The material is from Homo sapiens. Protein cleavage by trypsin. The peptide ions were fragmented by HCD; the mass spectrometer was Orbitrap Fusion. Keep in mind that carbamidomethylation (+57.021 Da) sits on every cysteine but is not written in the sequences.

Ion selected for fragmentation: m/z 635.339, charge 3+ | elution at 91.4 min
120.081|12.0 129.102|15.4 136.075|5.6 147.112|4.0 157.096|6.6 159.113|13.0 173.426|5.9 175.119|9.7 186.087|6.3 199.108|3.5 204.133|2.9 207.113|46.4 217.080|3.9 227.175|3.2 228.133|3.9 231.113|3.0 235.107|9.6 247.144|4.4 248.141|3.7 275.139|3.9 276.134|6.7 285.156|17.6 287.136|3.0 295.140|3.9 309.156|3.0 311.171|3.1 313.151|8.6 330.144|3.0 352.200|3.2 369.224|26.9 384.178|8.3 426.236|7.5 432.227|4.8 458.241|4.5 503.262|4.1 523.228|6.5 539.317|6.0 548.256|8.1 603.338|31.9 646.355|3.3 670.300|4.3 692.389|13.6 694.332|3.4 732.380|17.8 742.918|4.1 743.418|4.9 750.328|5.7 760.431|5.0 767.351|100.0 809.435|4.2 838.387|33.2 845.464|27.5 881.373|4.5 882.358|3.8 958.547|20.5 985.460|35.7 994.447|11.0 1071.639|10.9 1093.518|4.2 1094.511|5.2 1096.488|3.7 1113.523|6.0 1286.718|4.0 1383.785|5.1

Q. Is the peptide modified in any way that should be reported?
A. No modification to report.

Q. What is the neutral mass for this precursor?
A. 1902.995 Da, i.e. (m/z − 1.00728) × 3.

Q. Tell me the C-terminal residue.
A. R (arginine).

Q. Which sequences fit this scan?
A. SFGQTPSQLLIEPHPPR
Assignment confidence: 0.99
Close rivals: nothing close

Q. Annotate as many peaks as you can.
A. 175.119 y1; 369.224 y3; 603.338 y5; 732.380 y6; 845.464 y7; 958.547 y8; 1071.639 y9; 1286.718 y11; 1383.785 y12; 692.389 y12^2+; 742.918 y13^2+; 235.107 b2; 352.200 y3-17; 207.113 a2; 287.136 int. GQT; 295.140 int. PSQ-18; 313.151 int. PSQ; 426.236 int. PSQL; 539.317 int. PSQLL; 120.081 imm F; 743.418 y13^2+ M+1
Further peaks fit a co-eluting peptide: GVQFAPFSTCR (2+), giving 157.096 b2; 285.156 b3; 432.227 b4; 503.262 b5; 523.228 y4; 670.300 y5; 767.351 y6; 838.387 y7; 985.460 y8; 1113.523 y9